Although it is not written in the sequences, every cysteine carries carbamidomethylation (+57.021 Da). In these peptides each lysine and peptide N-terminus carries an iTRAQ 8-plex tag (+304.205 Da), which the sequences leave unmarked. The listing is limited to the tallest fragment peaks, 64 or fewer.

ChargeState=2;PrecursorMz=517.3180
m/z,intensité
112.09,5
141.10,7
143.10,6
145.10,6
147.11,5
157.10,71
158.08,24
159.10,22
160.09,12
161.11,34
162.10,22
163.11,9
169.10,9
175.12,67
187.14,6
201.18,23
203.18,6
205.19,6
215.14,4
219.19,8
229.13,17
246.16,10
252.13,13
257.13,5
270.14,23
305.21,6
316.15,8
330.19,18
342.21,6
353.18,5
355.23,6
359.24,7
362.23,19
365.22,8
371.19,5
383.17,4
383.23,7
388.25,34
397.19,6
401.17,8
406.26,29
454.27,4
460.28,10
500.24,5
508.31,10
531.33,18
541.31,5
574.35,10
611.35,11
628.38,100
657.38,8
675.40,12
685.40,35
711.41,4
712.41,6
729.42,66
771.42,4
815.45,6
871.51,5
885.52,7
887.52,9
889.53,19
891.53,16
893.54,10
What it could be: {"TPATIAR": "99%"}
Formula: C38[13C]7H80N13[15N]O13
Protein match: Clathrin heavy chain linker core motif domain-containing protein (PTTT1_LOCUS16091, A0A8J9S407)
Protein's organism: Phaeodactylum tricornutum
Precursor neutral mass: 1032.621 Da
Residues the ladder does not order: none
What each peak is: {"y6": 628.38, "y1": 175.12, "b1": 406.26, "int PAT": 270.14, "y5": 531.33, "y2-NH3": 229.13, "int PAT-H2O": 252.13, "b4": 675.40, "y6-NH3": 611.35, "y4": 460.28, "b3": 574.35, "y2": 246.16, "prec-H2O++": 508.31, "b4-H2O": 657.38, "y3": 359.24, "int PATI": 383.23, "y3-NH3": 342.21, "R-NH3 immonium": 112.09, "int PATIA": 454.27}

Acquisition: Sampled organism(s): Phaeodactylum tricornutum. Experimental condition: material: cells. The protein sample was treated with trypsin for digestion. The experiment used LTQ Orbitrap Velos as its mass spectrometer.